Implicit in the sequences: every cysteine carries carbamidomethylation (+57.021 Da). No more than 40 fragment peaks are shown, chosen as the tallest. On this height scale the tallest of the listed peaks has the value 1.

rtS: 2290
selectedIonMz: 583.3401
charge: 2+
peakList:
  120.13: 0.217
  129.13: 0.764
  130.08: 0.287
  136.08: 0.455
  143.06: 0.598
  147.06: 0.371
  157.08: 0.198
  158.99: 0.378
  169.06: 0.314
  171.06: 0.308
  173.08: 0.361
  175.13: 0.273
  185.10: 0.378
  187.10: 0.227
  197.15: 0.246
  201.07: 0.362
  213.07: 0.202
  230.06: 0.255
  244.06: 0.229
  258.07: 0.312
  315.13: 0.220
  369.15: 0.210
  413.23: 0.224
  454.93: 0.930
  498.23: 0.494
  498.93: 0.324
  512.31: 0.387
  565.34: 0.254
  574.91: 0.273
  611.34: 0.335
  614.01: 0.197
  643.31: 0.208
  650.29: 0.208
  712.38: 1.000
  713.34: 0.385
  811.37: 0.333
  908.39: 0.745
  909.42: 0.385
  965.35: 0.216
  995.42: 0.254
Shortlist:
1. GISPVTVVTHR | 95%
Modifications: none
Calculated mass: 1164.6615 Da
Mass error: +3.5 ppm
Bonds covered: 8 of 10
Order not shown by the fragments: G1-I2, T9-H10
Peak assignments: a2 = 143.06, y1-H2O = 157.08, b2 = 171.06, y1 = 175.13, a3 = 230.06, b3 = 258.07, y3 = 413.23, y8++ = 454.93, y9++ = 498.23, y4 = 512.31, y5 = 611.34, y6 = 712.38, y6 13C = 713.34, y7 = 811.37, y8 = 908.39, y8 13C = 909.42, y9 = 995.42

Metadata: The origin of the sample is Exaiptasia diaphana. Sample conditions: material: host tissue fraction (symbionts removed). Protease for the digest: trypsin. Fragmentation: HCD; instrument: Orbitrap Fusion Lumos. Expect fragment mass errors of up to 0.5 m/z.